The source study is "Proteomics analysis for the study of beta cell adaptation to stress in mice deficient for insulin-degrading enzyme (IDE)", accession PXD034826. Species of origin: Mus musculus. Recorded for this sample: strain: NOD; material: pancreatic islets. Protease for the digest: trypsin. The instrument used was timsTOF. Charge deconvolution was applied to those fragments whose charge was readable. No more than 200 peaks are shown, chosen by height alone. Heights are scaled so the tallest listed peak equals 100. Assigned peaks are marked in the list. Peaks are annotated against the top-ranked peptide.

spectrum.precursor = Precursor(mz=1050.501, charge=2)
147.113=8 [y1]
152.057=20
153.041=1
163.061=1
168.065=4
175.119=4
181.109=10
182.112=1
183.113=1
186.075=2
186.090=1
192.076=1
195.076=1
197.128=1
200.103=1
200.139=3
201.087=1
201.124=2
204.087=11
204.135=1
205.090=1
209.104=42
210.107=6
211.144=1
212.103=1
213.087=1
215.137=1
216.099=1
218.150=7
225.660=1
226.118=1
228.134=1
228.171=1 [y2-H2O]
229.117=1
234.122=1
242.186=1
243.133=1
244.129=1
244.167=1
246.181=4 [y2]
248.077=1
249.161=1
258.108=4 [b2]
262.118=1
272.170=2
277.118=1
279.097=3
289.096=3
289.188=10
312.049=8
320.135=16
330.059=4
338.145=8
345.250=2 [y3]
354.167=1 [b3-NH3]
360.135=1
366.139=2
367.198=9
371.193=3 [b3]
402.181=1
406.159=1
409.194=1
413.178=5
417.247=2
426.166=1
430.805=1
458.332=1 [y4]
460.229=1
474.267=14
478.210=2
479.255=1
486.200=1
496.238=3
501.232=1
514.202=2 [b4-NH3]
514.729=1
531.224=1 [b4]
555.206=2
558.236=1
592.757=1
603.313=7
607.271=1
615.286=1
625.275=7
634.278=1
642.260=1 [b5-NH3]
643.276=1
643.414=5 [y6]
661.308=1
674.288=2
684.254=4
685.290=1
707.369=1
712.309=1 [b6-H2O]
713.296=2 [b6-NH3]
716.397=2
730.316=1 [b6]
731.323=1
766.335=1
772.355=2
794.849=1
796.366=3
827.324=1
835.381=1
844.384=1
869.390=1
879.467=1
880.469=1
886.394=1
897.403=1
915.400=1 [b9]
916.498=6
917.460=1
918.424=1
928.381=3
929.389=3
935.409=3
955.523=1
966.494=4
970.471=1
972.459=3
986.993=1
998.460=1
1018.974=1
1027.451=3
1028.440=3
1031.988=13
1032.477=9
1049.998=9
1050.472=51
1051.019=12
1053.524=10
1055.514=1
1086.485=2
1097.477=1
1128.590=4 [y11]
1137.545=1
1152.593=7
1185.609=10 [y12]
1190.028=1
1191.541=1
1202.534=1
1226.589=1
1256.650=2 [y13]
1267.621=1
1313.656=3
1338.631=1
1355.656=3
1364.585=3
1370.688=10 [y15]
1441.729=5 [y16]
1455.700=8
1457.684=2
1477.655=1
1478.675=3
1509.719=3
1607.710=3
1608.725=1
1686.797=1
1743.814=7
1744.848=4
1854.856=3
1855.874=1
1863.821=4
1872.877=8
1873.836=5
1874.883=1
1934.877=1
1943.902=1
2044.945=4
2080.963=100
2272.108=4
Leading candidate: QELC(cam)QAGGAGPDGTDGQLVVK [90%]
PTMs: carbamidomethylation on C4; Backbone bonds with an ion: 13 of 20; Taxon: Mus musculus; Precursor neutral mass: 2098.987 Da